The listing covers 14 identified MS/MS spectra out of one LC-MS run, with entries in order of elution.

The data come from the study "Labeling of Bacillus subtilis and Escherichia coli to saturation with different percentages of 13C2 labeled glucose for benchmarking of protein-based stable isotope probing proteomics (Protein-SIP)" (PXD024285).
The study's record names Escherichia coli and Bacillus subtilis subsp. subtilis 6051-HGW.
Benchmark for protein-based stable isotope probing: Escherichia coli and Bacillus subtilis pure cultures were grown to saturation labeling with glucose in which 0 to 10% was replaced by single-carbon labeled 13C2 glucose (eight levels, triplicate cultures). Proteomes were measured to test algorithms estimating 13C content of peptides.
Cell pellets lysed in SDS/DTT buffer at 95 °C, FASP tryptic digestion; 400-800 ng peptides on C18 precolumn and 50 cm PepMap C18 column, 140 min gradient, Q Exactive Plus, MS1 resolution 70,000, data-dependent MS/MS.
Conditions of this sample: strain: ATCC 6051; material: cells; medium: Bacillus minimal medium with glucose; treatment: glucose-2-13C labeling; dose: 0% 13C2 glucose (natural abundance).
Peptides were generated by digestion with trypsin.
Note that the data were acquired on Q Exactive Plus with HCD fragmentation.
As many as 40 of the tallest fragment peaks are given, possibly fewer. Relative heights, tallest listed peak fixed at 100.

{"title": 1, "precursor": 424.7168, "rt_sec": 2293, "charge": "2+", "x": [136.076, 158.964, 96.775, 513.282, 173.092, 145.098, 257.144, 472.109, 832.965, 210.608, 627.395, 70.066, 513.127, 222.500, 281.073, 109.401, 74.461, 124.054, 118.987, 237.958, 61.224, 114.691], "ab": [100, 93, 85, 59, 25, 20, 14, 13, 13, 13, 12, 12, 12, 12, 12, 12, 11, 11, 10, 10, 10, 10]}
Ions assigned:
y5 513.282
y5(2+) 257.144
b2 173.092
a2 145.098
imm(P) 70.066
imm(Y) 136.076
Putative peptide: TAYPSPGR - high
Elemental formula: C37H57N11O12
Calculated monoisotopic mass: 847.4188 Da
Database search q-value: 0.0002
Protein match: Carbamoyl phosphate synthase pyrimidine-specific small chain (pyrAA, P25993)

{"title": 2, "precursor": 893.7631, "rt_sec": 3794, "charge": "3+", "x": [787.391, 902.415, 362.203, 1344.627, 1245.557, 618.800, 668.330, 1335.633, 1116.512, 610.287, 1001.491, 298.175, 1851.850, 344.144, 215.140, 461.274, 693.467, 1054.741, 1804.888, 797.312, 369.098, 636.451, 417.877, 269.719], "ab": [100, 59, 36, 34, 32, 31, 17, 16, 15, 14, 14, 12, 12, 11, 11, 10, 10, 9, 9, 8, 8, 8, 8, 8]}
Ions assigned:
y4 362.203
y5 461.274
y8 787.391
y9 902.415
y10 1001.491
y11 1116.512
y12 1245.557
y13 1344.627
b2 215.140
b11(2+) 618.800
b12 1335.633
b12(2+) 668.330
b3-H2O 298.175
b11-NH3(2+) 610.287
VED internal 344.144
Putative peptide: ITTNTKYEGNNVVEDVDPNDVGTGK - high
Elemental formula: C112H179N31O45
Calculated monoisotopic mass: 2678.2671 Da
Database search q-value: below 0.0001
Protein match: tRNA nuclease WapA (wapA, Q07833)

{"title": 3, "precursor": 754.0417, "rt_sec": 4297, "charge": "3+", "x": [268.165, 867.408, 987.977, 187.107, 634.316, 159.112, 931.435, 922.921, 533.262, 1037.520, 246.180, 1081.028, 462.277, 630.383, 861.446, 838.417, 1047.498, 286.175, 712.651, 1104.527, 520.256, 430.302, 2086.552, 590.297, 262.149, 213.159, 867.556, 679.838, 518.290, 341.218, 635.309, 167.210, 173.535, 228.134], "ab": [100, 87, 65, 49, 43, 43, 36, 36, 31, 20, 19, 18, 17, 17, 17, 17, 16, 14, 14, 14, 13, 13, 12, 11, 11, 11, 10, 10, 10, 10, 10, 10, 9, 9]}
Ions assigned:
y2 246.180
y4 430.302
y6 630.383
y15(2+) 867.408
y16(2+) 931.435
y17(2+) 987.977
y18(2+) 1037.520
y19(2+) 1081.028
b2 187.107
b3 286.175
y16-NH3(2+) 922.921
b3-H2O 268.165
a2 159.112
VL internal 213.159
VLQ internal 341.218
Putative peptide: VSVLQNC[Carbamidomethyl]EEDKNDVAEALVK - high
Elemental formula: C94H158N26O36S
Calculated monoisotopic mass: 2259.1053 Da
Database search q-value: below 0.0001
Protein match: Probable RNA-binding protein YqeI (yqeI, P54454)

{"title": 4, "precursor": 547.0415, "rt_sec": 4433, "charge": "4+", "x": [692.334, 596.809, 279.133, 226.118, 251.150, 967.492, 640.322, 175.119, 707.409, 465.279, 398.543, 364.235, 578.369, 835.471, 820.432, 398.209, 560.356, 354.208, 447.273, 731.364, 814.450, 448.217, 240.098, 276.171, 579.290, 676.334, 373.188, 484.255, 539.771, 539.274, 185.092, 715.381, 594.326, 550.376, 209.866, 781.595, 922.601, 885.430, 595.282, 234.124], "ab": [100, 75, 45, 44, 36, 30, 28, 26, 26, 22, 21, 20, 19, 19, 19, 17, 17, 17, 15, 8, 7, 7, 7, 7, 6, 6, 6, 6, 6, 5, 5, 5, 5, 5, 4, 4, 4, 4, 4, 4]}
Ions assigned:
y1 175.119
y4 448.217
y5 595.282
y6 692.334
y7 820.432
y8 967.492
y8(2+) 484.255
y10(2+) 596.809
y10(3+) 398.209
y11(2+) 640.322
b2 251.150
b3 364.235
b4 465.279
b5 578.369
b6 707.409
b6(2+) 354.208
b7 835.471
y9-H2O(2+) 539.274
y9-NH3(2+) 539.771
y13-NH3(2+) 731.364
b4-H2O 447.273
b5-H2O 560.356
a5 550.376
SP internal 185.092
PQ internal 226.118
FK internal 276.171
PQF internal 373.188
y10(3+)+i 398.543
Putative peptide: IHITLEQASPQFKPFTGDR - very high
Elemental formula: C99H153N27O29
Calculated monoisotopic mass: 2184.1328 Da
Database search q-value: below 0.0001
Protein match: Uncharacterized isomerase YfhB (yfhB, O31570)

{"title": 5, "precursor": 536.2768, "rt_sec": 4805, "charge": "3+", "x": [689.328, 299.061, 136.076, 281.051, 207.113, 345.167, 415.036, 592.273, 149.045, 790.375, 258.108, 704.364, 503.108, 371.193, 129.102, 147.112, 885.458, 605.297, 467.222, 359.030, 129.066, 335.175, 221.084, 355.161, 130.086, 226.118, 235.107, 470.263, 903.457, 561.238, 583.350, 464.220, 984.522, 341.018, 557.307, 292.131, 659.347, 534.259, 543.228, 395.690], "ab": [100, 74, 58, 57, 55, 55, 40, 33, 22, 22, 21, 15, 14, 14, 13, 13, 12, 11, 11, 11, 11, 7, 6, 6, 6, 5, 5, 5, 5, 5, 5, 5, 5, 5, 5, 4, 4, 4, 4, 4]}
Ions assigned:
y1 147.112
y3 335.175
y4 464.220
y6 592.273
y7 689.328
y7(2+) 345.167
y8 790.375
y8(2+) 395.690
y9 903.457
b2 235.107
b3 292.131
b6 605.297
b7 704.364
y1-H2O 129.102
y1-NH3 130.086
y9-H2O 885.458
y10-H2O 984.522
a2 207.113
GA internal 129.066
PGA internal 226.118
GAE internal 258.108
PGAE internal 355.161
GAEL internal 371.193
imm(Y) 136.076
Putative peptide: AYGAELVLTPGAEGMK - very high
Elemental formula: C71H115N17O23S
Calculated monoisotopic mass: 1605.8072 Da
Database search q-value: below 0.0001
Protein match: Cysteine synthase (cysK, P37887)

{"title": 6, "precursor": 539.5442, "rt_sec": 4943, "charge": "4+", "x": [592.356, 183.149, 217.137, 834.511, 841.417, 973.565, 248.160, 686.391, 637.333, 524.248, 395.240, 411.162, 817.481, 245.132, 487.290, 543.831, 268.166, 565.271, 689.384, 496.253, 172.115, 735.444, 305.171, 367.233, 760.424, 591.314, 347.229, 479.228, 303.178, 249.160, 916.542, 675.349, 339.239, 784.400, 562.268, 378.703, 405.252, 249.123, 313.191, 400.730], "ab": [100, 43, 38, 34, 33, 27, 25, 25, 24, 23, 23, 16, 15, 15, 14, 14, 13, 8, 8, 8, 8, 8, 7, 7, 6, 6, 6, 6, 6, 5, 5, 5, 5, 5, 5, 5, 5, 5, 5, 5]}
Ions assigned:
y2 248.160
y3 347.229
y6 689.384
y7 817.481
y8 916.542
y9 973.565
y9(2+) 487.290
y10(2+) 543.831
y11(2+) 592.356
y11(3+) 395.240
y13(2+) 686.391
b4 411.162
b5 524.248
b6 637.333
b7 784.400
b8 841.417
y7-NH3(2+) 400.730
a5 496.253
PIG internal 268.166
PIGV internal 367.233
Putative peptide: SEHGLLFGMPIGVKDNIVTK - very high
Elemental formula: C97H159N25O28S
Calculated monoisotopic mass: 2154.1507 Da
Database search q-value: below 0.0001
Protein match: Glutamyl-tRNA(Gln) amidotransferase subunit A (gatA, O06491)

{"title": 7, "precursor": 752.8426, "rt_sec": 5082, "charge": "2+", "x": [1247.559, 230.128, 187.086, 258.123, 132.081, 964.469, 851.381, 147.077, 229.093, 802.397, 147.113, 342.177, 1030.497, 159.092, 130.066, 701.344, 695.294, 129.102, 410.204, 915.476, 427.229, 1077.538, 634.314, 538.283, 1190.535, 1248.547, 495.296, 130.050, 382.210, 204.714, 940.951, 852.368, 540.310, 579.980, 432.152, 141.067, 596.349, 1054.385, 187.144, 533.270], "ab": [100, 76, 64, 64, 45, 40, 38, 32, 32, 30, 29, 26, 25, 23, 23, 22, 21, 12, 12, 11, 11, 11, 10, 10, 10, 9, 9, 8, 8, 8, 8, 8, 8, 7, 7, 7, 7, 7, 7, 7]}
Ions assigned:
y1 147.113
y4 538.283
y5 701.344
y6 802.397
y7 915.476
y8 1030.497
y9 1190.535
y10 1247.559
b2 258.123
y1-H2O 129.102
a2 230.128
imm(W) 159.092
Putative peptide: AWGC[Carbamidomethyl]DLTYDYIK - very high
Elemental formula: C69H97N15O21S
Calculated monoisotopic mass: 1503.6704 Da
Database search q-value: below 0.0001
Protein match: Arginine biosynthesis bifunctional protein ArgJ (argJ, P36843)

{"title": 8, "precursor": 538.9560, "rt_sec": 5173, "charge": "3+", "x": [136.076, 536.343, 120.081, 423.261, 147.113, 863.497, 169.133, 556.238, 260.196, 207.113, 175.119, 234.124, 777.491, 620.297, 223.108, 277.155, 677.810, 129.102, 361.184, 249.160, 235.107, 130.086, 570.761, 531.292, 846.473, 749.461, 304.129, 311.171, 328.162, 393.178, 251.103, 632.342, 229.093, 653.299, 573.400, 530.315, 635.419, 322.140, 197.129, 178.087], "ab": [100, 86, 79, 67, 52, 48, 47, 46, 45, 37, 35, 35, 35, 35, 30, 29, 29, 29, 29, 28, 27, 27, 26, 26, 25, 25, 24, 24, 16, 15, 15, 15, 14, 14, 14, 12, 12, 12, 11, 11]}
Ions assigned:
y1 147.113
y2 260.196
y3 423.261
y4 536.343
y5 635.419
y6 749.461
y7 863.497
y9(2+) 530.315
b2 251.103
b5 556.238
b6 653.299
y1-H2O 129.102
y1-NH3 130.086
y7-NH3 846.473
a2 223.108
PV-CO internal 169.133
PV internal 197.129
SF-CO internal 207.113
NN internal 229.093
SF internal 235.107
IY-CO internal 249.160
IY internal 277.155
SSF-H2O internal 304.129
PVN internal 311.171
SSF internal 322.140
VNN internal 328.162
SSFA internal 393.178
imm(F) 120.081
imm(Y) 136.076
Putative peptide: YSSFAPVNNVIYIK - very high
Elemental formula: C77H115N17O21
Calculated monoisotopic mass: 1613.8453 Da
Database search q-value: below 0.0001
Protein match: Putative phosphoesterase YjcG (yjcG, O31629)

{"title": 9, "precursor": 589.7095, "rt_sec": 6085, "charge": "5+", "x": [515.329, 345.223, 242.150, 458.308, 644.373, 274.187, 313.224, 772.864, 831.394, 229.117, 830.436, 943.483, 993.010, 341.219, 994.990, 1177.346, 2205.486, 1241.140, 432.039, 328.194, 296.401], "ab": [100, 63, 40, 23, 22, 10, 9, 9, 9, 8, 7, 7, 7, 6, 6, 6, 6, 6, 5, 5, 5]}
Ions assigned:
y2 274.187
y3 345.223
y4 458.308
y5 515.329
y6 644.373
y8 830.436
b3 242.150
b4 341.219
y3-NH3 328.194
a4 313.224
LD internal 229.117
Putative peptide: AGLVTFNLDDVHPHDVATVLDAEGIAVR - high
Elemental formula: C130H206N36O42
Calculated monoisotopic mass: 2943.5090 Da
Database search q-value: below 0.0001
Protein match: Cysteine desulfurase SufS (sufS, O32164)

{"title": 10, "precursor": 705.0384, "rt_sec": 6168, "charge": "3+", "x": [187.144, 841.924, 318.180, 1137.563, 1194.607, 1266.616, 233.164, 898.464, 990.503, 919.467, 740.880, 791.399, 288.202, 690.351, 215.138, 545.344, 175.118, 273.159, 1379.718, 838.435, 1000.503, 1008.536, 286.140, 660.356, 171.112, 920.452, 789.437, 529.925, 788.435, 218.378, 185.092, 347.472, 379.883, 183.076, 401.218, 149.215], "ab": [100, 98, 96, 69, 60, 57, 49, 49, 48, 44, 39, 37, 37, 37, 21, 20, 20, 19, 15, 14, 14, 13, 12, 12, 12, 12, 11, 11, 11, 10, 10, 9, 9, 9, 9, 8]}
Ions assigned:
y1 175.118
y2 288.202
y4 545.344
y5 660.356
y6 788.435
y7 919.467
y8 990.503
y9 1137.563
y10 1266.616
y11 1379.718
y11(2+) 690.351
y12(2+) 740.880
y13(2+) 791.399
y14(2+) 841.924
y15(2+) 898.464
y17(2+) 1000.503
b2 171.112
b3 318.180
IT-CO internal 187.144
IT internal 215.138
Putative peptide: LGFITTTLEFAMQDKELR - very high
Elemental formula: C95H153N23O29S
Calculated monoisotopic mass: 2112.0925 Da
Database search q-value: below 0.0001

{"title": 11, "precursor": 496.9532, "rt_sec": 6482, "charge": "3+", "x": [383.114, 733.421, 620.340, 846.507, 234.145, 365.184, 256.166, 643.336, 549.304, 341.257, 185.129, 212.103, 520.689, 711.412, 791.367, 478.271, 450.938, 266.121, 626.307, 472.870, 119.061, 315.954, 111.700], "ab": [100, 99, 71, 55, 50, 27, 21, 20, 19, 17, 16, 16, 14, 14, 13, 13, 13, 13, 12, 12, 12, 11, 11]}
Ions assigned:
y2 234.145
y3 365.184
y4 478.271
y5 549.304
y6 620.340
y7 733.421
y8 846.507
b7 643.336
b3-H2O 212.103
b7-NH3 626.307
IA internal 185.129
IAA internal 256.166
Putative peptide: ASAVSNILIAAIMSK - very high
Elemental formula: C65H117N17O20S
Calculated monoisotopic mass: 1487.8382 Da
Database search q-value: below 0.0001
Protein match: Homoserine kinase (thrB, P04948)

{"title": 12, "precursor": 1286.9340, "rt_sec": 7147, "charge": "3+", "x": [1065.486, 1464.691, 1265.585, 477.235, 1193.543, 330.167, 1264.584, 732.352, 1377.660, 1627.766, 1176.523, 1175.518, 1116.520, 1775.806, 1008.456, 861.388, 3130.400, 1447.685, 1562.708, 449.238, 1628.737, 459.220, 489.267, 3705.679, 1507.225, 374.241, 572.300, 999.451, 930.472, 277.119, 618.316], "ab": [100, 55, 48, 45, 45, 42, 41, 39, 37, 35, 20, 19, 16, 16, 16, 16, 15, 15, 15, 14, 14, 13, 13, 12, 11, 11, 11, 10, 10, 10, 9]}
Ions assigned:
y3 374.241
y4 489.267
y5 618.316
y6 732.352
y7 861.388
y8 1008.456
y9 1065.486
y10 1193.543
y11 1264.584
y12 1377.660
y13 1464.691
y14 1627.766
b3 330.167
b4 477.235
b19(2+) 1116.520
y10-H2O 1175.518
y10-NH3 1176.523
y13-NH3 1447.685
b4-H2O 459.220
b5-H2O 572.300
b8-H2O 930.472
a4 449.238
EF internal 277.119
y11+i 1265.585
Putative peptide: SLEFIEQTEGNWHSIANQFYSLAQGFENEDINK - high
Elemental formula: C172H248N44O58
Calculated monoisotopic mass: 3857.7809 Da
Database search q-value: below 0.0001
Protein match: SPbeta prophage-derived pesticidal crystal protein-like YokG (yokG, O32000)

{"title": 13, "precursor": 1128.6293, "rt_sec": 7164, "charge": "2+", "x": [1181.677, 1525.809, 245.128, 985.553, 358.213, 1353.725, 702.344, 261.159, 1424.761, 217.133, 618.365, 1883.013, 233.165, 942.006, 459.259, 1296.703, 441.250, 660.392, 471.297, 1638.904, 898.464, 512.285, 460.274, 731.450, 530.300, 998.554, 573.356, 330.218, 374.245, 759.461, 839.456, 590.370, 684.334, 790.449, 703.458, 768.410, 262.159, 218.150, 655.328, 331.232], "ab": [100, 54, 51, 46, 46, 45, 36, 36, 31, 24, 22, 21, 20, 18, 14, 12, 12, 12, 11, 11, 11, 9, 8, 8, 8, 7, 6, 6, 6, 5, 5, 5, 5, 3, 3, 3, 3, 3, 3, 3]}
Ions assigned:
y2 218.150
y3 331.232
y4 460.274
y5 573.356
y6 660.392
y7 759.461
y9 985.553
y11 1181.677
y12 1296.703
y13 1353.725
y14 1424.761
y15 1525.809
y16 1638.904
y18 1883.013
y18(2+) 942.006
y19(2+) 998.554
b2 261.159
b3 374.245
b4 471.297
b5 618.365
b6 731.450
a2 233.165
a5 590.370
a6 703.458
PF-CO internal 217.133
PF internal 245.128
FIP internal 358.213
PFIT internal 459.259
PFITA internal 530.300
PEVSIE internal 655.328
Putative peptide: LFIPFITAGDPVPEVSIELAK - very high
Elemental formula: C108H170N22O30
Calculated monoisotopic mass: 2255.2453 Da
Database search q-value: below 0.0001
Protein match: Tryptophan synthase alpha chain (trpA, P07601)

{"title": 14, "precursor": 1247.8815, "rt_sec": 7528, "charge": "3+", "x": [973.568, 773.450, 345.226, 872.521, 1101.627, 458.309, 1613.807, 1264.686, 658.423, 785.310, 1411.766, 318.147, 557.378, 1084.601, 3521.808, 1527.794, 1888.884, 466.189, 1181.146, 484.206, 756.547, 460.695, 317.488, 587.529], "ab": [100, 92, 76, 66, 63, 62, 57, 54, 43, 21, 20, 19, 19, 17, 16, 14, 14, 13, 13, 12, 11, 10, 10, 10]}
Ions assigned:
y3 345.226
y4 458.309
y5 557.378
y6 658.423
y7 773.450
y8 872.521
y9 973.568
y10 1101.627
y11 1264.686
y12 1411.766
y14 1613.807
y10-NH3 1084.601
b5-H2O 484.206
b7-H2O 785.310
Putative peptide: EDGSIDWLDEFEGEGDNGYSDFYQTVDTVILGR - high
Elemental formula: C164H233N39O62
Calculated monoisotopic mass: 3740.6278 Da
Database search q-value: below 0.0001
Protein match: Uncharacterized protein YwjB (ywjB, P45862)